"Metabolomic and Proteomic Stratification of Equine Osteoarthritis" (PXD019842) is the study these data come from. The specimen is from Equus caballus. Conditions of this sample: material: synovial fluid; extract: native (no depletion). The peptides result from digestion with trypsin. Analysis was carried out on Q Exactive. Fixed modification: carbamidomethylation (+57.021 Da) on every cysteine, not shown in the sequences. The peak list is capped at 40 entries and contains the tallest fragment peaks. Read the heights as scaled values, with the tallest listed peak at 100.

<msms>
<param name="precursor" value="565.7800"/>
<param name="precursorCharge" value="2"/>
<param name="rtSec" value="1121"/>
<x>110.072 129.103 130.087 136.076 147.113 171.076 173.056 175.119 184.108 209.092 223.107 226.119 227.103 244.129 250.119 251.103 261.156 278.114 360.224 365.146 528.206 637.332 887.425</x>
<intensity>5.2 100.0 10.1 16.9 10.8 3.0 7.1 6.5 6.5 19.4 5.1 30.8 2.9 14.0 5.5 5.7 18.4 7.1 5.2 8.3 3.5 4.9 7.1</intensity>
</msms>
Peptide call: DKSYNYVNK (confident)
Formula: C50H75N13O17 | Calculated monoisotopic mass: 1129.5404 Da | Mass error: +4.5 ppm | Matched intensity: 77% | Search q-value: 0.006 | Organism: Equus caballus | Precursor neutral mass: 1129.545 Da
Fragment annotation: 147.113: y1 +K; 261.156: y2 +N; 360.224: y3 +V; 637.332: y5 +NY; 887.425: y7 +SY; 244.129: b2 +DK; 129.103: y1-18; 130.087: y1-17; 226.119: b2-18; 227.103: b2-17; 365.146: int(SYN); 528.206: int(SYNY); 136.076: Imm-Y